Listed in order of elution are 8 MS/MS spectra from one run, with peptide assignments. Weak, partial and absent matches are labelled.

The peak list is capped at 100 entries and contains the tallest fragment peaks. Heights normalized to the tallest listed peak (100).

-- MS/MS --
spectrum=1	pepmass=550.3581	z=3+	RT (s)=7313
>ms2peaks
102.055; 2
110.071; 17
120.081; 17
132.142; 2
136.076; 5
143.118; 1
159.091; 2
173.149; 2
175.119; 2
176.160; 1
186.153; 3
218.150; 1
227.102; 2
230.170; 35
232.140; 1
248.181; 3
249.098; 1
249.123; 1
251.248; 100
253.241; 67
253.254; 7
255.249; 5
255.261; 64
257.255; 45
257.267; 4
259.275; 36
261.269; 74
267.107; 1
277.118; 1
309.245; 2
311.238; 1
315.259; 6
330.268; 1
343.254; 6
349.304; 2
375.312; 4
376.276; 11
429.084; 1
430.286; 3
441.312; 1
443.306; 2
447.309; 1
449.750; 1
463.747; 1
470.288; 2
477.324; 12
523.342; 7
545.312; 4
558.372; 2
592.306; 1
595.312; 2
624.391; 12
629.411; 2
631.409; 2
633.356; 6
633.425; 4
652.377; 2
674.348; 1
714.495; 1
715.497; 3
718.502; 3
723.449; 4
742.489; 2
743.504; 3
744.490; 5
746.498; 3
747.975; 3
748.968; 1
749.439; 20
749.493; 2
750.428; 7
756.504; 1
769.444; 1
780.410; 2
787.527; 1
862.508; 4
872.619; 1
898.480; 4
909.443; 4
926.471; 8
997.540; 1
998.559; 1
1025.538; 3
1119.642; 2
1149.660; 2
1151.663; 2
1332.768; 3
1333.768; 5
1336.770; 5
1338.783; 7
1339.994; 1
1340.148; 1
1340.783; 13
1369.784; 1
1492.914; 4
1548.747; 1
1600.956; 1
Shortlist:
* (tmt)-LSK(tmt)LPEFK(tmt) (90%)
Formula: C70[13C]12H136N13[15N]3O18 | Protein match: Arginine kinase (MGAL_10B039074, A0A8B6G3L2) | Species: Mytilus galloprovincialis
Fragment annotation:
376.276 → y1+
523.342 → y2+
652.377 → y3+
749.439 → y4+
343.254 → b1+
430.286 → b2+
315.259 → a1+
102.055 → immonium E
120.081 → immonium F
230.170 → intact tag

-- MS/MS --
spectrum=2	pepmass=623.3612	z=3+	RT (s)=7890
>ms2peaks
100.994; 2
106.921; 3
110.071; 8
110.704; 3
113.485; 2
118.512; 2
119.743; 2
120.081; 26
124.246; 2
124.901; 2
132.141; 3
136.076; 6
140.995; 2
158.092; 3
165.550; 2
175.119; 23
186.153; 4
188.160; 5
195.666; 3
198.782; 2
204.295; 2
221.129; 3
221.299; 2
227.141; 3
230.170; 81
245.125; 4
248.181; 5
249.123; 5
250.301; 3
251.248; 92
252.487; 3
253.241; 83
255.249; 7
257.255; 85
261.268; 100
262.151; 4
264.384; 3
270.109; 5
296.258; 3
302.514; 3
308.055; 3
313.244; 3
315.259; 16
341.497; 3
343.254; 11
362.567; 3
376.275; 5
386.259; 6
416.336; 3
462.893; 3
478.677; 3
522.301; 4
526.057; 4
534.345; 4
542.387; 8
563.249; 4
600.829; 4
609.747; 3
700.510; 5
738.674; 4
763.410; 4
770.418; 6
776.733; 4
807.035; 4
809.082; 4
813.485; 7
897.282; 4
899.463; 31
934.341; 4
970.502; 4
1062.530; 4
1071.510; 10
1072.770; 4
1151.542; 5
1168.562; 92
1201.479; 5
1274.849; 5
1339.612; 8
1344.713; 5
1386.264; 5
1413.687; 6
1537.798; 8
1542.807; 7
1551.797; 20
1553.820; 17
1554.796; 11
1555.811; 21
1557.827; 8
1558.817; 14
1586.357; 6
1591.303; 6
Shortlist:
* (tmt)-IK(tmt)PGDEFTFISR (99%)
Formula: C81[13C]8H140N18[15N]2O23 | Protein match: DUF4590 domain-containing protein (MGAL_10B080377, A0A8B6GM98) | Species: Mytilus galloprovincialis
Fragment annotation:
175.119 → y1+
262.151 → y2+
522.301 → y4+
770.418 → y6+
899.463 → y7+
1071.510 → y9+
1168.562 → y10+
763.410 → y11++
343.254 → b1+
700.510 → b2+
158.092 → y1-NH3+
245.125 → y2-NH3+
1151.542 → y10-NH3+
315.259 → a1+
270.109 → int(PGD)
120.081 → immonium F
230.170 → intact tag

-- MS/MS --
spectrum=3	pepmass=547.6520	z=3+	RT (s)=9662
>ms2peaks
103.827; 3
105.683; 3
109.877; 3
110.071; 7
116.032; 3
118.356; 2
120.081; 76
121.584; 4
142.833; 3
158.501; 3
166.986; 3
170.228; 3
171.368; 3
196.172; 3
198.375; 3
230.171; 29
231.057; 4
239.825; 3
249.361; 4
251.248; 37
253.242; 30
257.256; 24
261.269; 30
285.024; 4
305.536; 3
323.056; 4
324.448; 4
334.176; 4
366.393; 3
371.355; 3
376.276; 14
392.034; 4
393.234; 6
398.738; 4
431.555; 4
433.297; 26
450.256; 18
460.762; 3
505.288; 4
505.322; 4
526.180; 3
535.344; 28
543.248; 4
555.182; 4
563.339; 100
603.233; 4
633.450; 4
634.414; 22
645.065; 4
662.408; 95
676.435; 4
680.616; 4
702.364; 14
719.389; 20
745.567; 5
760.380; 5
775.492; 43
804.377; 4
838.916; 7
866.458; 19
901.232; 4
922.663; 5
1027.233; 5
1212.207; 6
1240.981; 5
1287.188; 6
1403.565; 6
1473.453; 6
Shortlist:
* (tmt)-YGLVLFGNDGK(tmt) (99%)
Formula: C71[13C]8H123N15[15N]2O20 | Protein match: Formyltetrahydrofolate dehydrogenase (MGAL_10B092201A, A0A8B6EX80) | Species: Mytilus galloprovincialis
Fragment annotation:
376.276 → y1+
433.297 → y2+
719.389 → y5+
866.458 → y6+
393.234 → b1+
450.256 → b2+
563.339 → b3+
662.408 → b4+
775.492 → b5+
702.364 → y5-NH3+
535.344 → a3+
634.414 → a4+
120.081 → immonium F
230.171 → intact tag

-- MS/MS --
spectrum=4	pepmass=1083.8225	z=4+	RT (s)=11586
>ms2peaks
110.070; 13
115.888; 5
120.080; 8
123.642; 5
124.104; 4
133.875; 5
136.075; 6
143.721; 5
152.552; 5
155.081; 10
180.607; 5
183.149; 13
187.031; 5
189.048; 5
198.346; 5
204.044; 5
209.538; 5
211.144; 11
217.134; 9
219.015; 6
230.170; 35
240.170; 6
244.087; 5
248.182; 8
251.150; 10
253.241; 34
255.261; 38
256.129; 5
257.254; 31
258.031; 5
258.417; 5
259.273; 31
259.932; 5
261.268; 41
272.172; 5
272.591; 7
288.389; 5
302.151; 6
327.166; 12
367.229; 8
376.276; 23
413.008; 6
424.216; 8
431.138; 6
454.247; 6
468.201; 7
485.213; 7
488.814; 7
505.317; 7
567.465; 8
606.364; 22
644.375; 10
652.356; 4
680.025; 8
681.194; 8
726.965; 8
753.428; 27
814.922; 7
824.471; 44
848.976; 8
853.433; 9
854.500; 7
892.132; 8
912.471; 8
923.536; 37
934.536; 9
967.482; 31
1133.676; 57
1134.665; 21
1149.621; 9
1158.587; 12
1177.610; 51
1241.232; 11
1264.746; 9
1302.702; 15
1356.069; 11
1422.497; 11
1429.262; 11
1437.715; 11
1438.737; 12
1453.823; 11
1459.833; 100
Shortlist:
* (tmt)-HGIDSNNPLPYSHLDIAGSSGPFPGIPTGAPIVAFTEK(tmt) (90%)
Formula: C192[13C]8H305N47[15N]2O58 | Protein match: Leucyl aminopeptidase (MGAL_10B063438, A0A8B6EFR5) | Species: Mytilus galloprovincialis
Fragment annotation:
376.276 → y1+
505.317 → y2+
606.364 → y3+
753.428 → y4+
824.471 → y5+
923.536 → y6+
1133.676 → y8+
1459.833 → y12+
367.229 → b1+
652.356 → b4+
853.433 → b6+
967.482 → b7+
1177.610 → b9+
1437.715 → b11+
1149.621 → a9+
155.081 → int(GP)
183.149 → int(PL-CO)
211.144 → int(PL)
251.150 → int(HL)
256.129 → int(PTG)
302.151 → int(GPF)
327.166 → int(PTGA)
424.216 → int(PTGAP)
485.213 → int(PYSH)
110.070 → immonium H
120.080 → immonium F
136.075 → immonium Y
230.170 → intact tag

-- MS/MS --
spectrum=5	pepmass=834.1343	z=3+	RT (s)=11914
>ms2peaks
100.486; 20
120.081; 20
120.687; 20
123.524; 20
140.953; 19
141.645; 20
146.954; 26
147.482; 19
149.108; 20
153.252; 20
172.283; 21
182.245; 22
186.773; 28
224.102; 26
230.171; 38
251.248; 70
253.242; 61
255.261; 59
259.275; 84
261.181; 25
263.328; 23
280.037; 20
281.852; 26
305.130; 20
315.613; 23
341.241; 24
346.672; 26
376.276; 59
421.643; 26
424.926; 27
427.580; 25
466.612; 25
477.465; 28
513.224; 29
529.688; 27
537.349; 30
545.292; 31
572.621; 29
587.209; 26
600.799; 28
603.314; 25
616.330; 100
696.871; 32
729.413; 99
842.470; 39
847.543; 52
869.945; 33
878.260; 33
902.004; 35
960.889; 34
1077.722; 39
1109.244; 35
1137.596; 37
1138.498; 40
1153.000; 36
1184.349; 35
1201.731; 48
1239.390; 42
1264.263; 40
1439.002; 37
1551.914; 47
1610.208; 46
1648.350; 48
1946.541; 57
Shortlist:
* (tmt)-EWAIPGGMVEPGSLVSATIK(tmt) (90%)
Formula: C108[13C]8H188N24[15N]2O32S | Protein match: ADP-ribose pyrophosphatase (MGAL_10B033370, A0A8B6BNP6) | Species: Mytilus galloprovincialis
Fragment annotation:
376.276 → y1+
847.543 → y6+
1201.731 → y10+
545.292 → b2+
616.330 → b3+
729.413 → b4+
230.171 → intact tag

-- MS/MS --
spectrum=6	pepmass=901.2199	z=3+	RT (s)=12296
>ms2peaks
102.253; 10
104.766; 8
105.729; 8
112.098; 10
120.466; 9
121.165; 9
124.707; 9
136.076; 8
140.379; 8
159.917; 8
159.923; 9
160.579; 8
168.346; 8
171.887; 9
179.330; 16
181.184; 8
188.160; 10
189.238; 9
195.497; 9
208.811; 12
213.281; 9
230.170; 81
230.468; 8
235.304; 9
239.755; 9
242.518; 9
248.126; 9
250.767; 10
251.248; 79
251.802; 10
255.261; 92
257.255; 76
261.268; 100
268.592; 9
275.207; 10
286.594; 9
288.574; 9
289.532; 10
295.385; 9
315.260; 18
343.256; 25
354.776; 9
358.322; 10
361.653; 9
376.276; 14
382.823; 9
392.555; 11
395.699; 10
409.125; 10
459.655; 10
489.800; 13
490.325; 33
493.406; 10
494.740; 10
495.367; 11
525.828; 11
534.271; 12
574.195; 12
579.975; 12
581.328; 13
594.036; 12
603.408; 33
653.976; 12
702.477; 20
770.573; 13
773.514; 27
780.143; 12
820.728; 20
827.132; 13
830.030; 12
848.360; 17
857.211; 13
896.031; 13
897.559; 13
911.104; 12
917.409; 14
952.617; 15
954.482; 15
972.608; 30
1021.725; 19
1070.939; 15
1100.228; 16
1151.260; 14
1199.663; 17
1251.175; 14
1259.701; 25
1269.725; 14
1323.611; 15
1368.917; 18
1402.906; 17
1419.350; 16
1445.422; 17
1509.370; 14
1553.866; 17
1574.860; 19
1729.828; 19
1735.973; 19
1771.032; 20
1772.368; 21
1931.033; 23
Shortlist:
* (tmt)-LFLVALEEDK(tmt)LQIVQQK(tmt) (90%)
Formula: C117[13C]12H216N25[15N]3O33
Fragment annotation:
376.276 → y1+
972.608 → y6+
343.256 → b1+
490.325 → b2+
603.408 → b3+
702.477 → b4+
773.514 → b5+
1259.701 → b9+
315.260 → a1+
230.170 → intact tag

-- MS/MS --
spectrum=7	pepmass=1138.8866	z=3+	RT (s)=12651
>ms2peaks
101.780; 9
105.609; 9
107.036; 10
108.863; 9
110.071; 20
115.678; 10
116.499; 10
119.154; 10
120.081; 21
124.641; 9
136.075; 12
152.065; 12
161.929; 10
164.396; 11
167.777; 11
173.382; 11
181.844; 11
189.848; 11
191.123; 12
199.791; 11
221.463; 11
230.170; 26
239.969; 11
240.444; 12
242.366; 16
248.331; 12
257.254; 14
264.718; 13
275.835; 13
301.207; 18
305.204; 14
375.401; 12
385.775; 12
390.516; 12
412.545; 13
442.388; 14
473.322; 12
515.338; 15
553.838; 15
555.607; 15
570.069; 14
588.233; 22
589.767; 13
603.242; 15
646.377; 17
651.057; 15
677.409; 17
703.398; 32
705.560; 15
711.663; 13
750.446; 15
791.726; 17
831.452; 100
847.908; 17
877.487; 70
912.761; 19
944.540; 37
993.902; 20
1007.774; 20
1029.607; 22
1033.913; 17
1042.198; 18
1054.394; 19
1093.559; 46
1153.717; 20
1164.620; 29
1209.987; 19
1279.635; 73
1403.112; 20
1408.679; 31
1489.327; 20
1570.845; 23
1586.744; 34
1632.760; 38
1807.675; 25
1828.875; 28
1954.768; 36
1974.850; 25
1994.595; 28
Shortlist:
* (tmt)-AITMGQLYGC(cam)FDPVSHEWTDGVLANTFR (90%)
Formula: C150[13C]4H229N38[15N]O45S2 | Protein match: Dynein axonemal heavy chain 7 (MGAL_10B059751, A0A8B6GAC6) | Species: Mytilus galloprovincialis
Fragment annotation:
877.487 → y8+
1093.559 → y10+
1279.635 → y11+
1408.679 → y12+
1632.760 → y14+
1828.875 → y16+
301.207 → b1+
515.338 → b3+
646.377 → b4+
703.398 → b5+
831.452 → b6+
944.540 → b7+
1164.620 → b9+
1586.744 → b12+
110.071 → immonium H
120.081 → immonium F
136.075 → immonium Y
230.170 → intact tag

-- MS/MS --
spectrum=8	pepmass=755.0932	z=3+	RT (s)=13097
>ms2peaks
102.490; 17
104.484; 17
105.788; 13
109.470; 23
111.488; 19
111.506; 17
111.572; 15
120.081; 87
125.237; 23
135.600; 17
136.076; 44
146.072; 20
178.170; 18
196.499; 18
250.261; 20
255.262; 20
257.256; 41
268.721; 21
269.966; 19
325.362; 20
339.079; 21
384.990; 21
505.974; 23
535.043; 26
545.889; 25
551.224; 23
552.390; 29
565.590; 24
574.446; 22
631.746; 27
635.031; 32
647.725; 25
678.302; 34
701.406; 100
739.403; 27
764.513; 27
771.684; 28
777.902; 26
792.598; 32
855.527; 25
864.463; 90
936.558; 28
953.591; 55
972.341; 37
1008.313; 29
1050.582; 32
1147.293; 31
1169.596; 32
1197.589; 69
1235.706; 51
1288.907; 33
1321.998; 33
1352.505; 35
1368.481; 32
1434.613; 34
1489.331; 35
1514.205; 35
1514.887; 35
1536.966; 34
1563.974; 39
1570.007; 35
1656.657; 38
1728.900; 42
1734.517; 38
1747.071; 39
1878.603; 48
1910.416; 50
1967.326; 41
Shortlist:
* (tmt)-LGVSDYFGEIALILDRPR (60%)
Fragment annotation:
953.591 → y8+
701.406 → b5+
864.463 → b6+
1197.589 → b9+
936.558 → y8-NH3+
1235.706 → y11-NH3+
120.081 → immonium F
136.076 → immonium Y

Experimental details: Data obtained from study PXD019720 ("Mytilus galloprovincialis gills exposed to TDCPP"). The analysed material came from Mytilus galloprovincialis. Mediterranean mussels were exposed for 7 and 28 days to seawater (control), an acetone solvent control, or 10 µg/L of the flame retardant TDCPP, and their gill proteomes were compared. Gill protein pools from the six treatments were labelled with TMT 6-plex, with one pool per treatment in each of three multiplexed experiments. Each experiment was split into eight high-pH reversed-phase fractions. Conditions of this sample: run type: fraction series; material: gills; mixed conditions: control, solvent control (acetone) and TDCPP 10 µg/L at 7 and 28 days; extract: high pH reversed-phase peptide fraction; fraction: fraction 7. The digest was prepared with trypsin. Mass spectrometer used: LTQ Orbitrap Elite.